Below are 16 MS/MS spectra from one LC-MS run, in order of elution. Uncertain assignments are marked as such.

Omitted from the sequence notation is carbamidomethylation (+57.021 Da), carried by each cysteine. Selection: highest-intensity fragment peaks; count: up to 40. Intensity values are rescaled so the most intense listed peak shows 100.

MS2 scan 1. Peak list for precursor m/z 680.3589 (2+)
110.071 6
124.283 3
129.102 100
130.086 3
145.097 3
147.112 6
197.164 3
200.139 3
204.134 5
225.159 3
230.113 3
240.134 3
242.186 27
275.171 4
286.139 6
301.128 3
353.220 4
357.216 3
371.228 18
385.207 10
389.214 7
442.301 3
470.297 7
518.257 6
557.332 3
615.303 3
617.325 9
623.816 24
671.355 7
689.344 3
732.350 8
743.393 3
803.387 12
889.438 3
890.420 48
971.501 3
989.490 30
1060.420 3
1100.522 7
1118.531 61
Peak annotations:
ion	m/z
y1 +K	147.112
y2 +G	204.134
y3 +A	275.171
y4 +N	389.214
y5 +E	518.257
y6 +V	617.325
y7 +D	732.350
y8 +A	803.387
y9 +S	890.420
y10 +V	989.490
y11 +E	1118.531
y12++ +K	623.816
b2 +LK	242.186
b3 +E	371.228
b4 +V	470.297
b5 +S	557.332
b7 +AD	743.393
b9 +VE	971.501
y1-H2O	129.102
y1-NH3	130.086
y11-H2O	1100.522
y12-NH3++	615.303
b2-NH3	225.159
b3-H2O	353.220
a4	442.301
p-H2O++	671.355
int ADV	286.139
ID: LKEVSADVENAGK
Probability correct: 99%
Modifications: none
Chemical formula: C57H98N16O22
Bond coverage: 12 of 12
Stretches of unproven order: none

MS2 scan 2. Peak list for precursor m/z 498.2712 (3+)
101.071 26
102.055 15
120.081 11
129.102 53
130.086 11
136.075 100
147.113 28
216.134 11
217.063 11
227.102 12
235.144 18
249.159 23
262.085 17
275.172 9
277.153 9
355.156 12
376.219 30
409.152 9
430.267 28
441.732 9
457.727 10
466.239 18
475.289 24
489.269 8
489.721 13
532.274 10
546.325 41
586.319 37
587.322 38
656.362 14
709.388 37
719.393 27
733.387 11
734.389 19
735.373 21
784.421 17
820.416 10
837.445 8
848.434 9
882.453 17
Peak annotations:
ion	m/z
y1 +K	147.113
y2 +Q	275.172
y3 +T	376.219
y4 +V	475.289
y5 +A	546.325
y6 +Y	709.388
y7 +Q	837.445
y9++ +PE	532.274
b2 +SK	216.134
b4 +LT	430.267
b6 +PE	656.362
b7 +Q	784.421
y1-H2O	129.102
y1-NH3	130.086
y7-NH3	820.416
int PE	227.102
imm Q	101.071
imm E	102.055
imm Y	136.075
ID: SKLTPEQYAVTQK
Probability correct: 99%
Modifications: none
Chemical formula: C66H109N17O22
Bond coverage: 9 of 12
Stretches of unproven order: S1-K2, L3-T4, P5-E6
Probably mixed in: M(+15.99)NFPENVK [z=2] - b2 262.085, b3 409.152, y4 489.269, y5 586.319, y6 733.387

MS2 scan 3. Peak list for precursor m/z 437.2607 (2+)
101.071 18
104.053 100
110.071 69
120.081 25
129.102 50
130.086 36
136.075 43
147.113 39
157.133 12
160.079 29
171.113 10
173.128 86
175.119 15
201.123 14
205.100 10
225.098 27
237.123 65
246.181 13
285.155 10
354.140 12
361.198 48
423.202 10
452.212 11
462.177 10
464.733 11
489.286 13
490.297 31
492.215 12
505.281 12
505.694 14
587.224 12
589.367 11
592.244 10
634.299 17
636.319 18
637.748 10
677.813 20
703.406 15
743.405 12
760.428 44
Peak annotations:
ion	m/z
y1 +R	175.119
y4 +TTL	490.297
y5 +V	589.367
y6 +N	703.406
y7 +G	760.428
b2 +LG	171.113
b3 +N	285.155
y7-NH3	743.405
ID: LGNVTTLR
Probability correct: 90%
Modifications: none
Chemical formula: C37H68N12O12
Bond coverage: 5 of 7
Stretches of unproven order: T5-L7

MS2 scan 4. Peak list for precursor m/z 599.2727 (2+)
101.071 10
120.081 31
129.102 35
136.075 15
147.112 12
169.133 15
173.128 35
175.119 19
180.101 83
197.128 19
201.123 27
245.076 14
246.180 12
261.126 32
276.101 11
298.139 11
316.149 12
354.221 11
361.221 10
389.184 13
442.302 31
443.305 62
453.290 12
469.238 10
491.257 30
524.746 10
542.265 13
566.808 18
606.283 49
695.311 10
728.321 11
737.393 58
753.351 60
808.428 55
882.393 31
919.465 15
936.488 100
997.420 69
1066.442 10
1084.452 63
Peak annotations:
ion	m/z
y1 +R	175.119
y4 +TTN	491.257
y5 +D	606.283
y6 +F	753.351
y7 +E	882.393
y8 +D	997.420
y9 +S	1084.452
b2 +LS	201.123
b3 +D	316.149
y9-H2O	1066.442
b3-H2O	298.139
a2	173.128
imm F	120.081
ID: LSDEFDTTNR
Probability correct: 99%
Modifications: none
Chemical formula: C49H76N14O21
Bond coverage: 7 of 9
Stretches of unproven order: T7-N9

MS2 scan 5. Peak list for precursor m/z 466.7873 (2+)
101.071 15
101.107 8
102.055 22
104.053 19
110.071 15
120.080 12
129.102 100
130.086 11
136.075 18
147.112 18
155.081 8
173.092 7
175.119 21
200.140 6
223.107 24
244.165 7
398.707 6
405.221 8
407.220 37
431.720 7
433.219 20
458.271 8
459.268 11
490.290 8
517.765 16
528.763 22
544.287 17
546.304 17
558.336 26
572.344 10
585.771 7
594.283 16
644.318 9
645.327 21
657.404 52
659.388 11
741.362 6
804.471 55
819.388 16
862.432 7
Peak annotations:
ion	m/z
y1 +R	175.119
y4 +NIG	459.268
y5 +V	558.336
y6 +V	657.404
y7 +F	804.471
a1	101.107
p-NH3++	458.271
imm F	120.080
ID: KFVVNIGR
Probability correct: 99%
Modifications: none
Chemical formula: C43H73N13O10
Bond coverage: 5 of 7
Stretches of unproven order: N5-G7

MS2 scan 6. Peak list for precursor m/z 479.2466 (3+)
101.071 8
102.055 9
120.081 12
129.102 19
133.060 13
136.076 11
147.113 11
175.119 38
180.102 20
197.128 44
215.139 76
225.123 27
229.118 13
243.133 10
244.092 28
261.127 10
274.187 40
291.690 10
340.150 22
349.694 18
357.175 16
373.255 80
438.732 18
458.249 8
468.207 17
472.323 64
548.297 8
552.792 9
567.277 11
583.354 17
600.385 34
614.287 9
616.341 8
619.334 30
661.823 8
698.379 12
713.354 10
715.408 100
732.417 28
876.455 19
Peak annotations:
ion	m/z
y1 +K	147.113
y3++ +PD	180.102
y5 +TR	616.341
y7 +PY	876.455
y7++	438.732
y11++	661.823
b2 +IM(+15.99)	261.127
y1-H2O	129.102
b2-CH4SO	197.128
imm Y	136.076
ID: IM(+15.99)LDAPYTRPDK
Probability correct: 90%
Modifications: oxidation on M2
Chemical formula: C63H102N16O20S
Bond coverage: 6 of 11
Stretches of unproven order: L3-A5, P6-Y7, T8-R9, P10-D11
Probably mixed in: ELDQVVVR [z=2] - y1 175.119, b2 243.133, y2 274.187, y3 373.255, y4 472.323, y5 600.385, y6 715.408

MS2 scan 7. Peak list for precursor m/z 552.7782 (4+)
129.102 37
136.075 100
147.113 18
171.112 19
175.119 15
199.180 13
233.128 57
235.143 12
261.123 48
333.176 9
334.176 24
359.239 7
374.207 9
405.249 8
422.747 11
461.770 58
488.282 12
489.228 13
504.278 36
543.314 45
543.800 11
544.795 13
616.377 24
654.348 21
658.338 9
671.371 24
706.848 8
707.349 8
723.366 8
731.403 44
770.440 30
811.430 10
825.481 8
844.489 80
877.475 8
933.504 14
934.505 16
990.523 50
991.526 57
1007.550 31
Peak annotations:
ion	m/z
y1 +K	147.113
y6	723.366
y12++	658.338
y1-H2O	129.102
b5-H2O++	235.143
imm Y	136.075
ID: IKSTGDYQGAHDLVENYAVK
Probability correct: 60%
Probably mixed in: IGYVQPIGEK [z=2] - b2 171.112, y3 333.176, b3 334.176, y5 543.314, y6 671.371, y7 770.440, y8 933.504, y9 990.523

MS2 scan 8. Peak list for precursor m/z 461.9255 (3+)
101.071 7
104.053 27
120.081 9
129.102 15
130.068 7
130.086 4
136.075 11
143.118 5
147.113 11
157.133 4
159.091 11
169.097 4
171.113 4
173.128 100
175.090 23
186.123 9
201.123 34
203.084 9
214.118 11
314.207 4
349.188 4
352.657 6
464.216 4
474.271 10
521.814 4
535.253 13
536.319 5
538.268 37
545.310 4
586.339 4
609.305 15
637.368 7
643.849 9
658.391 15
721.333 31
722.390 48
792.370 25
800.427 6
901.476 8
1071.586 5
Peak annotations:
ion	m/z
y1 +K	147.113
y5	536.319
y6 +T	637.368
y7 +Y	800.427
y8 +T	901.476
y10 +GL	1071.586
b2 +VN	214.118
y1-H2O	129.102
y1-NH3	130.086
a2	186.123
imm F	120.081
imm Y	136.075
ID: VNVGLTYTFGGKK
Probability correct: 90%
Modifications: none
Chemical formula: C64H102N16O18
Bond coverage: 7 of 12
Stretches of unproven order: V1-N2, G4-L5, F9-K12
Probably mixed in: MAWADAMK [z=2] - b2 203.084, y3 349.188, y4 464.216, y5 535.253, y6 721.333, y7 792.370

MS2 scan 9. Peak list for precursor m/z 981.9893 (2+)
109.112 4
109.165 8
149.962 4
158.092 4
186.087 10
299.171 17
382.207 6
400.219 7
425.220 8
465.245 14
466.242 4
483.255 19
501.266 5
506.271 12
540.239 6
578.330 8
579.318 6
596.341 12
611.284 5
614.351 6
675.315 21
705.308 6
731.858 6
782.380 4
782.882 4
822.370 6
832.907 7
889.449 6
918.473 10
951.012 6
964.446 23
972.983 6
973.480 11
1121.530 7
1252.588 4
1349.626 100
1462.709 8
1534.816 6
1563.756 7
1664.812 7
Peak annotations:
ion	m/z
y4	506.271
y8	822.370
y12	1121.530
y14 +PM	1349.626
y14++	675.315
y15 +L	1462.709
y15++	731.858
y16 +T	1563.756
y16++	782.380
y17 +T	1664.812
y17++	832.907
y18++ +L	889.449
b2 +NA	186.087
b3 +L	299.171
b4 +T	400.219
b5 +T	501.266
b6 +L	614.351
b4-H2O	382.207
b5-H2O	483.255
b6-H2O	596.341
a2	158.092
p-H2O++	972.983
p-NH3++	973.480
y16++ iso1	782.882
ID: NALTTLPMGGGKGGSDFSPR
Probability correct: 90%
Modifications: none
Chemical formula: C83H135N25O28S
Bond coverage: 8 of 19
Stretches of unproven order: N1-A2, P7-M8, G9-K12, G13-D16, F17-R20

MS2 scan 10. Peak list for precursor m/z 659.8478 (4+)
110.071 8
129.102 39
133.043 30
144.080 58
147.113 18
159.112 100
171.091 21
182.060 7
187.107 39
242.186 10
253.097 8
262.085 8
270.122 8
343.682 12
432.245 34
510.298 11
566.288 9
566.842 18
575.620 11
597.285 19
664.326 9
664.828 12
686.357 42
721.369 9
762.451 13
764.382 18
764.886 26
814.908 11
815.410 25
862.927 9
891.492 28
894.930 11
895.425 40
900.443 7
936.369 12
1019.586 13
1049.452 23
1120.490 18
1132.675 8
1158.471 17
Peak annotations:
ion	m/z
y7	686.357
y7++	343.682
b15++	862.927
b15+++	575.620
imm H	110.071
imm C(cam)	133.043
ID: IDKLEGMKENVICGHLIPAGTGQR
Probability correct: 60%
Probably mixed in: SVLKEFVLANAK [z=2] - y1 147.113, b2 187.107, y7 762.451, y8 891.492, y9 1019.586, y10 1132.675

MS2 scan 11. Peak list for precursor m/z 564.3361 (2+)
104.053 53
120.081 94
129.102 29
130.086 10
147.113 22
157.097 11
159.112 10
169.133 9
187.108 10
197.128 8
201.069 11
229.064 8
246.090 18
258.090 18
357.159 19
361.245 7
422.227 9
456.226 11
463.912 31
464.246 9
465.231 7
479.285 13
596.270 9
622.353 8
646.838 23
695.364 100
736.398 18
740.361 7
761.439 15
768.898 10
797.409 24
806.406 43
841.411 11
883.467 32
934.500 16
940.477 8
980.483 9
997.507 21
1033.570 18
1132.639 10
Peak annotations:
ion	m/z
y1 +K	147.113
y3 +TL	361.245
y7	761.439
y9++ +PV	479.285
y1-H2O	129.102
y1-NH3	130.086
ID: GIPVLTGETLK
Probability correct: 90%
Modifications: none
Chemical formula: C51H90N12O16
Bond coverage: 4 of 10
Stretches of unproven order: G1-I2, P3-V4, L5-E8, T9-L10
Probably mixed in: VGFPCVVKPLMSSSGK [z=3] - b2 157.097, y5 465.231, y6 596.270, y8 806.406, y9 934.500, y10 1033.570, y11 1132.639

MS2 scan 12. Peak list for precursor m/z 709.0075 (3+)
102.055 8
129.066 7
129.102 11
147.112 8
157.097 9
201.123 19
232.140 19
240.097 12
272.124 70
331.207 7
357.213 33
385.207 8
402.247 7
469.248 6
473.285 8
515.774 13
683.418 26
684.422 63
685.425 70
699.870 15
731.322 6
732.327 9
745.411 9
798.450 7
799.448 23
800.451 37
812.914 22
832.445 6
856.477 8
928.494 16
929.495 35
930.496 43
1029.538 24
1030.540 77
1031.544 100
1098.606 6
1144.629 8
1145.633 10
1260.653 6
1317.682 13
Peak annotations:
ion	m/z
y1 +K	147.112
y14++	812.914
y1-H2O	129.102
b2-H2O	240.097
a1	102.055
ID: EQENPAQFLAEKEAEYTK
Probability correct: 60%

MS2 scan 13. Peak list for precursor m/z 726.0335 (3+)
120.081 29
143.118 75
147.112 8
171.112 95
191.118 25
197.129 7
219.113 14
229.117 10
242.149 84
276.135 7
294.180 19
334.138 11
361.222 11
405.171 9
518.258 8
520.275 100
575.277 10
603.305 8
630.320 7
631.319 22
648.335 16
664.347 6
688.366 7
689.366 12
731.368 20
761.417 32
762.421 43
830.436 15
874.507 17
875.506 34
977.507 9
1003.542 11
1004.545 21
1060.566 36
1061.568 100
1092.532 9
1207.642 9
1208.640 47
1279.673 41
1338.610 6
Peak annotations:
ion	m/z
imm F	120.081
ID: DAPSLTGTFLNNEILGDKDR
Probability correct: 50%
Probably mixed in: AVAFGEILQPEFK [z=2] - y1 147.112, b2 171.112, b3 242.149, y2 294.180, y4 520.275, y5 648.335, b7 688.366, y6 761.417, y7 874.507, y8 1003.542, y9 1060.566, y10 1207.642

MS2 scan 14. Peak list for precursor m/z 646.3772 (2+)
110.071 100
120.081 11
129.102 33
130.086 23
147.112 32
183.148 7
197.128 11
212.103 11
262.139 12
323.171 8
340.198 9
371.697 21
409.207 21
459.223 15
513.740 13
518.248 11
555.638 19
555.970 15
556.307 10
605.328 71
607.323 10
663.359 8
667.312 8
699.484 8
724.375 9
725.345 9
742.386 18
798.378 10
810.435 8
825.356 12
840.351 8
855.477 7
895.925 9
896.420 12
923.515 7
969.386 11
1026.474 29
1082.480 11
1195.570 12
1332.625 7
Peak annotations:
ion	m/z
y1 +K	147.112
y7	699.484
y1-H2O	129.102
y1-NH3	130.086
b9-CH4SO	855.477
imm F	120.081
ID: AFNM(+15.99)IVLGGLLK
Probability correct: 60%

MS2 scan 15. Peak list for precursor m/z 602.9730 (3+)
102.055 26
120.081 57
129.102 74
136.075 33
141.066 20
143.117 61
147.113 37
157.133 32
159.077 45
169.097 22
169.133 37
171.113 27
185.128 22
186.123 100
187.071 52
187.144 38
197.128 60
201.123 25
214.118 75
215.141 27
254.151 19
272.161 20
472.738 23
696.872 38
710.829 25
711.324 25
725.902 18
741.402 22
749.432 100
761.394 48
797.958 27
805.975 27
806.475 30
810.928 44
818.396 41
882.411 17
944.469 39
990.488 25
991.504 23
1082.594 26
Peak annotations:
ion	m/z
y1 +K	147.113
y13++	696.872
y14++ +E	761.394
y15++ +V	810.928
b2 +GE	187.071
y1-H2O	129.102
a2	159.077
imm E	102.055
ID: GEVESAIAKVEELMSSK
Probability correct: 90%
Modifications: none
Chemical formula: C76H131N19O29S
Bond coverage: 4 of 16
Stretches of unproven order: G1-E2, S5-S16

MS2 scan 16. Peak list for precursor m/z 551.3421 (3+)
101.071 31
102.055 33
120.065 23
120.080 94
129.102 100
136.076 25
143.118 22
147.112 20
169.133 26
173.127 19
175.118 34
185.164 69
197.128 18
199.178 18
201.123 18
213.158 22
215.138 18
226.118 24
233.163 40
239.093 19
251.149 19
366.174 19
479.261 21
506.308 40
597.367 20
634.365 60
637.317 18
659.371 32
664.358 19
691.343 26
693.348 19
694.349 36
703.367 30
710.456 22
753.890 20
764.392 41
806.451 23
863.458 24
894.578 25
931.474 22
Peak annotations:
ion	m/z
y1 +K	147.112
y7	659.371
b5	597.367
b6 +L	710.456
b8 +LA	894.578
y1-H2O	129.102
y2-NH3	201.123
imm Q	101.071
ID: KINQILLAVADAALAK
Probability correct: 90%
Modifications: none
Chemical formula: C75H134N20O21
Bond coverage: 5 of 15
Stretches of unproven order: K1-I5, L7-A8, A10-A15
Probably mixed in: IHDLPDPEKLDNLAQFIAR [z=4] - y1 175.118, b2 251.149, b3 366.174, b4 479.261, y4 506.308, y5 634.365, b6 691.343

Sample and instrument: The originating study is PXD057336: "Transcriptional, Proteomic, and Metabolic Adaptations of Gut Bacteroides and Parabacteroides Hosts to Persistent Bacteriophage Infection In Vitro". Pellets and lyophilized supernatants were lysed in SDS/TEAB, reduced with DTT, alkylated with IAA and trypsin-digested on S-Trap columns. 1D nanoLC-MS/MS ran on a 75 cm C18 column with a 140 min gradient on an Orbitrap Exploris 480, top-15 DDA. Proteolysis: trypsin. Instrument: Orbitrap Exploris 480; fragmentation: HCD.